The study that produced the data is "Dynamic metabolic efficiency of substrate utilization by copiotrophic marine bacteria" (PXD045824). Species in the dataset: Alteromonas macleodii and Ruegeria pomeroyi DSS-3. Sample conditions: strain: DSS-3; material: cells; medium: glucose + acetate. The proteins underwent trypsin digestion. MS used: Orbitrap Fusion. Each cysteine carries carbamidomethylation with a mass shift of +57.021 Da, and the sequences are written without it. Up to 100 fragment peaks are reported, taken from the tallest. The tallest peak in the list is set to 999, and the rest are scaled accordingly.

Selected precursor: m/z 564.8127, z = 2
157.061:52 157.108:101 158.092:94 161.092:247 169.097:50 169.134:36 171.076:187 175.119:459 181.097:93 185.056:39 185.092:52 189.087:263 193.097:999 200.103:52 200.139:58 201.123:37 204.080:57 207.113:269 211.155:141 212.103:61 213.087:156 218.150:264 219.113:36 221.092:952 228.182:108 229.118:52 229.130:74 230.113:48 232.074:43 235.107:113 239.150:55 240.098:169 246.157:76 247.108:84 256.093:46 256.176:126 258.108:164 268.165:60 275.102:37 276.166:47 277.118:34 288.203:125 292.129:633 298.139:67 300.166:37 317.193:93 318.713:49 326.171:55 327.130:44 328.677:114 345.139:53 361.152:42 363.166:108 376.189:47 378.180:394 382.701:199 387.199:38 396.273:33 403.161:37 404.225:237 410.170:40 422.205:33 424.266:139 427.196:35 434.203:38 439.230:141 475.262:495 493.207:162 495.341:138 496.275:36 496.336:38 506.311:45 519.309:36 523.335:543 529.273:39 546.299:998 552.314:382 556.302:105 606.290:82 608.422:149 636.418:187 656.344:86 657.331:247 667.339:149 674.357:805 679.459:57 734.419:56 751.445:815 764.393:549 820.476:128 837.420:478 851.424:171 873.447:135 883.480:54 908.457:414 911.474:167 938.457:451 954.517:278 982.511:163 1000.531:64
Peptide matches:
1) RVPAVIDCAK (confidence 0.99)
Modified residues: only the fixed ones
Chemical formula: C48H85N15O14S
Calculated mass: 1127.6121 Da
Bond coverage: 7 of 9
Protein's organism: Ruegeria pomeroyi
Residues whose order the peaks leave open: R1-V2, P3-A4
Assignments:
200.14: y2-H2O+
201.12: y2-NH3+
218.15: y2+
228.18: a2+
239.15: b2-NH3+
256.18: b2+
268.17: int. VPA
318.71: b6++
361.15: y3-NH3+
378.18: y3+
396.27: a4+
424.27: b4+
493.21: y4+
495.34: a5+
496.28: int. PAVID
506.31: b5-NH3+
523.34: b5+
556.30: precursor-NH3++
606.29: y5+
608.42: a6+
636.42: b6+
734.42: b7-NH3+
751.45: b7+
873.45: y8+
883.48: a8+
911.47: b8+
954.52: a9+
982.51: b9+
Another precursor seems to contribute: STSSPDIYTR [z=2] - y1+ 175.12, b2+ 189.09, y2+ 276.17, y3+ 439.23, y4+ 552.31, y5+ 667.34, y6+ 764.39, y7+ 851.42, y8+ 938.46